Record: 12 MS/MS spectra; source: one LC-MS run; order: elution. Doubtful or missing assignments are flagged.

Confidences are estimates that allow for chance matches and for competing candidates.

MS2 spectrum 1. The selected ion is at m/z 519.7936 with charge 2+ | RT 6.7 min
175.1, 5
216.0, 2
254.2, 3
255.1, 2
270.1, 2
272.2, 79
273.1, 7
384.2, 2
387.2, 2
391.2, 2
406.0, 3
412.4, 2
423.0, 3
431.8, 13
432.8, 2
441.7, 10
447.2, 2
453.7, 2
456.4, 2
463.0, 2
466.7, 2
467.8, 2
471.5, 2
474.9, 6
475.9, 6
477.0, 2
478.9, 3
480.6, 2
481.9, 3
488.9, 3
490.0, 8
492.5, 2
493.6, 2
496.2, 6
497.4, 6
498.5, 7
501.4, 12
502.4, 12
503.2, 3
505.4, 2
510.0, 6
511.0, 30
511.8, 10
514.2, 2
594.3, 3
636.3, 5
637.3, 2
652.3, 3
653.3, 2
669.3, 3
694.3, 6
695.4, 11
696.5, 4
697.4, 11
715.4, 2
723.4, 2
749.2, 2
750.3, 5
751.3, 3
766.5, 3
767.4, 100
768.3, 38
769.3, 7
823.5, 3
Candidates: {"LRPERDPR": "85%"}
Theoretical neutral mass: 1037.5730 Da; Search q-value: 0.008; Taxon: Mus musculus
Annotation:
mz,ion
175.1,y(1)
254.2,y(2)-H2O
270.1,b(2)
272.2,y(2)
387.2,y(3)
496.2,b(4)
511.0,prec-H2O 2+
652.3,b(5)
750.3,b(6)-NH3
767.4,b(6)
768.3,b(6) isotope

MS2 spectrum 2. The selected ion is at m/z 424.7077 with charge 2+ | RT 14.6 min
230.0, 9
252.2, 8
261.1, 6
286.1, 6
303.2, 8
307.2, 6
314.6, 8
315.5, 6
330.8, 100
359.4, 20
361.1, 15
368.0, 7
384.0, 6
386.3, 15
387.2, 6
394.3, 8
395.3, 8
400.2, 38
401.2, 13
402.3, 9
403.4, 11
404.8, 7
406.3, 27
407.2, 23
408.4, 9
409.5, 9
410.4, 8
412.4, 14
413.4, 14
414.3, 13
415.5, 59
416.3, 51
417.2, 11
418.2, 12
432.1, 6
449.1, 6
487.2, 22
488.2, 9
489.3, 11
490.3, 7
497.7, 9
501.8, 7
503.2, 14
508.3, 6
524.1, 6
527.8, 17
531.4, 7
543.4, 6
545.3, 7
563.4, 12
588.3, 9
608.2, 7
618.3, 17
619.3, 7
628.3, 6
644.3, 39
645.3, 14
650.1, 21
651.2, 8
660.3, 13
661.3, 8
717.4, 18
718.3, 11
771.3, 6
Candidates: {"MGPYPQR": "80%"}
Annotation:
mz,ion
303.2,y(2)
330.8,y(5) 2+
359.4,y(6) 2+
400.2,y(3)
401.2,y(3) isotope
415.5,prec-H2O 2+
449.1,b(4)
545.3,y(4)-H2O
563.4,y(4)
660.3,y(5)
717.4,y(6)

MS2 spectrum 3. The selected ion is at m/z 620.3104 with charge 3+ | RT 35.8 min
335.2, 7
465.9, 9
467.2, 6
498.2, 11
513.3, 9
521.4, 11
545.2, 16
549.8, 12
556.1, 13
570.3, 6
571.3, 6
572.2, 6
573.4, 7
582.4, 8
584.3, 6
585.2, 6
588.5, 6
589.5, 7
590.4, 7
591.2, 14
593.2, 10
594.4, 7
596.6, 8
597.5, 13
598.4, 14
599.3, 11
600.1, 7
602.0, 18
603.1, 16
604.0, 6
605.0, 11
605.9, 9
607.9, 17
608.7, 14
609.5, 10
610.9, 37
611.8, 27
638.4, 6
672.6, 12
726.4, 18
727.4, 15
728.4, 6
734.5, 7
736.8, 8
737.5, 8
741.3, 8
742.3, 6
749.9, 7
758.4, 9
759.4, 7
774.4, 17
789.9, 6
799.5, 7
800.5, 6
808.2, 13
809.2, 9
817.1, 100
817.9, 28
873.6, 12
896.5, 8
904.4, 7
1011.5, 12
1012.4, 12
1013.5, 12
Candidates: {"LLC(cam)EGLQDPQC(cam)RLEK": "85%"}
Theoretical neutral mass: 1857.9077 Da; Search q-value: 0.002; Taxon: Mus musculus
Annotation:
mz,ion
465.9,y(7) 2+
498.2,b(4)-H2O
545.2,y(4) or y(13) 3+
573.4,b(5)
672.6,y(11) 2+
736.8,y(12) 2+
817.1,y(13) 2+
873.6,y(14) 2+

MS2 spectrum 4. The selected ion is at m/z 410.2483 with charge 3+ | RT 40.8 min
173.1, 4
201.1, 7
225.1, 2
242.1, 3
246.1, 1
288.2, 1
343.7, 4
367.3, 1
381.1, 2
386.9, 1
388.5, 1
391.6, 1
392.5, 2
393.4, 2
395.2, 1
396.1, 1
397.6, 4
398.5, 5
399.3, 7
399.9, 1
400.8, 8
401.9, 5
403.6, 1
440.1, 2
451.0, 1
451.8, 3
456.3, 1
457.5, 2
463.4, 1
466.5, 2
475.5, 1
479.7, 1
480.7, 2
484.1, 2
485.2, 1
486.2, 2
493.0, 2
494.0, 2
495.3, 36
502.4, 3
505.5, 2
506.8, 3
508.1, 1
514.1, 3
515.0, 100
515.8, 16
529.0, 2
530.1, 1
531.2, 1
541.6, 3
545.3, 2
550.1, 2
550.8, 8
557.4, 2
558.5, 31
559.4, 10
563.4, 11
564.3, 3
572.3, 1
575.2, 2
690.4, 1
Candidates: {"ISPEAFKPLVK": "85%"}
Theoretical neutral mass: 1227.7227 Da; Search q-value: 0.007; Taxon: Mus musculus
Annotation:
mz,ion
173.1,a(2)
201.1,b(2)
515.0,y(9) 2+
558.5,y(10) 2+

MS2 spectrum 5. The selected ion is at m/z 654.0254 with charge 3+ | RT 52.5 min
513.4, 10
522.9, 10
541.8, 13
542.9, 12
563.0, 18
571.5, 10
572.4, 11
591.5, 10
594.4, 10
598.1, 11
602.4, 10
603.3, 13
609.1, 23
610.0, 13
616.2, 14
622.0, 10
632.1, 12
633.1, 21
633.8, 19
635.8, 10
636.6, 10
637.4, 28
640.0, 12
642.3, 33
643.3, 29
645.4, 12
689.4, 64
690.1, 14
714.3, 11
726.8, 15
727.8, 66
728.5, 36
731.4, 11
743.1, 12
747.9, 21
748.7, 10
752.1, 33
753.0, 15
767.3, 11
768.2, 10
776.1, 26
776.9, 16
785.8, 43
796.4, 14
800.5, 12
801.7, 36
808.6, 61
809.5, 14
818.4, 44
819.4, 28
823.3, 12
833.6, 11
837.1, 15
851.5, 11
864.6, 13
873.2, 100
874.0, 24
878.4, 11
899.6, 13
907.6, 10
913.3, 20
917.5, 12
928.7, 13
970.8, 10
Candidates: {"NTEIENTKLVSEIQTLK": "99%"}
Theoretical neutral mass: 1959.0524 Da; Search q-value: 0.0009; Taxon: Mus musculus
Annotation:
mz,ion
602.4,y(5)
731.4,y(6)
752.1,y(13) 2+
800.5,b(14) 2+ or y(7)-H2O
808.6,y(14) 2+
818.4,y(7)
819.4,y(7) isotope
873.2,y(15) 2+
907.6,b(16) 2+
917.5,y(8)

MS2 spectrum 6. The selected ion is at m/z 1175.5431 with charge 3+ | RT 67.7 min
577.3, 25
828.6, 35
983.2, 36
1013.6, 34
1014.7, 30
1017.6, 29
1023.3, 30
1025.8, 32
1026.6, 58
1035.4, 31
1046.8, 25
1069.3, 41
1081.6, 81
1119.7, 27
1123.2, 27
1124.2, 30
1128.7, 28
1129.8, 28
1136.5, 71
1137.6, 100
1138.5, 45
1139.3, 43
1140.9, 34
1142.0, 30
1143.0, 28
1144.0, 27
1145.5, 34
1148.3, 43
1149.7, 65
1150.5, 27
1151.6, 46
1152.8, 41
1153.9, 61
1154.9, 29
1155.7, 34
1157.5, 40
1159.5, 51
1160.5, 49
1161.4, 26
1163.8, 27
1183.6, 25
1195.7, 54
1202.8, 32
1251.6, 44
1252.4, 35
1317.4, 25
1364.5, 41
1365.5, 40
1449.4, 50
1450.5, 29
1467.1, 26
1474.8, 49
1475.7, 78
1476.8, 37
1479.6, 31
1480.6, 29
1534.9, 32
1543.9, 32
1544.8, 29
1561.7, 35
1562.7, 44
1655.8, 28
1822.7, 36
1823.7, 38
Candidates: {"SQLEAVFLRDWESPYSHDLDTSANSVGNAC(cam)R": "90%"}
Theoretical neutral mass: 3523.6063 Da; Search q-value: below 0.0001; Taxon: Mus musculus
Annotation:
mz,ion
577.3,y(5)
1023.3,b(17) 2+ or y(27) 3+
1025.8,y(19) 2+
1035.4,y(10)
1128.7,b(19)-H2O 2+
1136.5,y(11)
1137.6,b(19) 2+
1159.5,b(10)
1183.6,y(21) 2+
1251.6,y(12)
1252.4,y(12) isotope
1364.5,y(13)
1365.5,y(13) isotope
1449.4,y(25) 2+
1474.8,b(26) 2+ or b(12)
1479.6,y(14)
1480.6,y(14) isotope
1561.7,b(13)
1655.8,y(29) 2+

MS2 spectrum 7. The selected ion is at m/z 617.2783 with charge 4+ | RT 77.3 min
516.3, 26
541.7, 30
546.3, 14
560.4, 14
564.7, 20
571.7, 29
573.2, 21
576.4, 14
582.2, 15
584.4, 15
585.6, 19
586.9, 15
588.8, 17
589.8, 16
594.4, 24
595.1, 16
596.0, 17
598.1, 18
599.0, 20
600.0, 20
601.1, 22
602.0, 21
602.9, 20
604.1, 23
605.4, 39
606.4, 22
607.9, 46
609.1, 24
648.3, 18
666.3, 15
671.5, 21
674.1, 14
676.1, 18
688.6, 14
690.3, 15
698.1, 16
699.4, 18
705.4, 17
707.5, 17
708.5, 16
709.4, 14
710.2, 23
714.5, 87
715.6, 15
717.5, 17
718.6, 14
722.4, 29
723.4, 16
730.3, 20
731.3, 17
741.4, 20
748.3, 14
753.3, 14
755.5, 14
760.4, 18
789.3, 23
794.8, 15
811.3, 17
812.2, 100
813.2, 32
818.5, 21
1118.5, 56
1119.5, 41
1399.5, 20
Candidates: no reliable match

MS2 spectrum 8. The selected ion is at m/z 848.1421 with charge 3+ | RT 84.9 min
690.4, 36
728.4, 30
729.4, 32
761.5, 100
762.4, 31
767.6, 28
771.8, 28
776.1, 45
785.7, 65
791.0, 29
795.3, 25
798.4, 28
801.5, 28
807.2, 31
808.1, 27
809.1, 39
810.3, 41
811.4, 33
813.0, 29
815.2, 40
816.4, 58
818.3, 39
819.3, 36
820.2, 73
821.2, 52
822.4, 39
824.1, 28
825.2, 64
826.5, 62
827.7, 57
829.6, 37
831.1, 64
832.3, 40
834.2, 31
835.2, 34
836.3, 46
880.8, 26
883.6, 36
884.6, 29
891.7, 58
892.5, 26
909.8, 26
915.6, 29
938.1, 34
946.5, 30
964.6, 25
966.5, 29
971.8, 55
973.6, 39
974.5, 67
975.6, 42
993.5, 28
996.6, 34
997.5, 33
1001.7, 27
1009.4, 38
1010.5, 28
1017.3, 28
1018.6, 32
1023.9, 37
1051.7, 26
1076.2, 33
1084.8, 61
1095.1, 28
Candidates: {"KIISLSQLLQEDSLNVADLSSLR": "85%"}
Theoretical neutral mass: 2541.4014 Da; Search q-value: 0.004; Taxon: Mus musculus
Annotation:
mz,ion
690.4,y(6)
728.4,b(13) 2+
761.5,y(7)
762.4,y(7) isotope
883.6,b(8)
891.7,b(16) 2+
974.5,y(9)
975.6,y(9) isotope
996.6,b(9)
1084.8,b(20) 2+

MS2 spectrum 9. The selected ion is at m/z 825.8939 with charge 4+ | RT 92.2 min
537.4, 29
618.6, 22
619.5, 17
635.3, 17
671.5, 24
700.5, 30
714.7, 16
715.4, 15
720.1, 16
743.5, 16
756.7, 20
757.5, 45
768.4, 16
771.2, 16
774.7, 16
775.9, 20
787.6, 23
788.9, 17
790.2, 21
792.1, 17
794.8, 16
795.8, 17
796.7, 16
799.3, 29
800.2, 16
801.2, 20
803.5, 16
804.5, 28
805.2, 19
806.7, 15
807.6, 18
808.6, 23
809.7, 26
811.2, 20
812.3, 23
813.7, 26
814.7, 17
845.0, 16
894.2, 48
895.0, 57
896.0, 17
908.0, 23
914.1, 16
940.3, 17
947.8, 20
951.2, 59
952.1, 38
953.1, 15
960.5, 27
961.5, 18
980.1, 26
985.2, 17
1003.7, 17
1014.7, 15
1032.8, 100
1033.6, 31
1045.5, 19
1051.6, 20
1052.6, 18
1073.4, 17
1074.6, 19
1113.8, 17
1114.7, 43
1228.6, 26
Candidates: unassigned

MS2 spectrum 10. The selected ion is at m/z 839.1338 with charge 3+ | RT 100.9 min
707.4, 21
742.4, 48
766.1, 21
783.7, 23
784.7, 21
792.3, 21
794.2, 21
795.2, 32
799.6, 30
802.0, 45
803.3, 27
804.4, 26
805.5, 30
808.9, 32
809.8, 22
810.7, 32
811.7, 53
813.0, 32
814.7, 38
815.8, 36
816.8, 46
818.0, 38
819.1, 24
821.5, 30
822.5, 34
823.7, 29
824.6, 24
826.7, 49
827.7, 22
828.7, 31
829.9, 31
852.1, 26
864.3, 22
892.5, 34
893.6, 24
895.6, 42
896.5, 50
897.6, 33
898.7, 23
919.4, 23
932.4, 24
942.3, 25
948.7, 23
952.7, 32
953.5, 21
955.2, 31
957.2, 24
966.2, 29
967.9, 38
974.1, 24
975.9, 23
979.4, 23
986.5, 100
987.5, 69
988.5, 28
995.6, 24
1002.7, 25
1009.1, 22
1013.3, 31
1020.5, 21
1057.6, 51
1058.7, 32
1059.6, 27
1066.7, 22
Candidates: not identified

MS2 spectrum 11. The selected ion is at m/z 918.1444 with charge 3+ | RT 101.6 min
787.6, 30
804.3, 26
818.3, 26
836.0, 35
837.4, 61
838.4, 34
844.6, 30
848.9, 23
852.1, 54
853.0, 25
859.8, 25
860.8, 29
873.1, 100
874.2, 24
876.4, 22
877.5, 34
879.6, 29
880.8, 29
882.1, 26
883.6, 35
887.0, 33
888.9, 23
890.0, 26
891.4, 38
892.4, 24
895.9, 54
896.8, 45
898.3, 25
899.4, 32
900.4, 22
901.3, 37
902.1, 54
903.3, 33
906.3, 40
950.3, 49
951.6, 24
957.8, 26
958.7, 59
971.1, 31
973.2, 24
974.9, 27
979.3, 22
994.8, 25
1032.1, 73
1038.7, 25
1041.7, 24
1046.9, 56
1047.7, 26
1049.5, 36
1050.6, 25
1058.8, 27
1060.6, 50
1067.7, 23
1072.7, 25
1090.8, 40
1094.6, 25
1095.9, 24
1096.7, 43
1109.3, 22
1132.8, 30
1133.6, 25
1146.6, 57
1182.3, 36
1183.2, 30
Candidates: no confident match

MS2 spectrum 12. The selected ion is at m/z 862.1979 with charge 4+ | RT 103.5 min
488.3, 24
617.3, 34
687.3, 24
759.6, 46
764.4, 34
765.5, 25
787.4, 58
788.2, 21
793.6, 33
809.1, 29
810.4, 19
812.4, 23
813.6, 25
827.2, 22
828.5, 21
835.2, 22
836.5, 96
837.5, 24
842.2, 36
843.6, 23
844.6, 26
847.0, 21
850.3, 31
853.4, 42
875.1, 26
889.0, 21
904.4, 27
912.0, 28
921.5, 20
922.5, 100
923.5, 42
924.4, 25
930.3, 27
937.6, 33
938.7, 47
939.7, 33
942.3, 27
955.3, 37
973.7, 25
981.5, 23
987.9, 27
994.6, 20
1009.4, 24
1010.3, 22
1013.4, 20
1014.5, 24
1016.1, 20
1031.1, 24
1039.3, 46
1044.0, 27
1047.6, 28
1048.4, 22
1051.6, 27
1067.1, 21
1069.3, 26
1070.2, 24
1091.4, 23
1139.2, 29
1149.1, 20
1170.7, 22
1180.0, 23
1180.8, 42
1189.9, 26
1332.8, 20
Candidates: {"(pyro)-QRDELGQGLQGVEQKVQSLQATFGTFESLLR": "90%"}
Theoretical neutral mass: 3444.7637 Da; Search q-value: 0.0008; Taxon: Mus musculus
Annotation:
mz,ion
488.3,y(4)
617.3,y(5)
759.6,b(21) 3+
764.4,y(6)
810.4,b(7)
842.2,b(23) 3+
850.3,b(8)-NH3
875.1,b(16) 2+
904.4,y(8)-H2O
922.5,y(8)
923.5,y(8) isotope
1039.3,b(19) 2+
1051.6,y(9)-H2O
1069.3,y(9)
1170.7,y(10)
1332.8,b(25)-H2O 2+

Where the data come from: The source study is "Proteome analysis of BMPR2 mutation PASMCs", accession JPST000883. Species sampled: Mus musculus. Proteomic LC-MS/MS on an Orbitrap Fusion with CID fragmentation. The sample: material: pulmonary artery smooth muscle cells; treatment: hypoxia. enzyme=trypsin. Recorded on Orbitrap Fusion ETD. The fragment scans are low resolution (about ±0.5 m/z).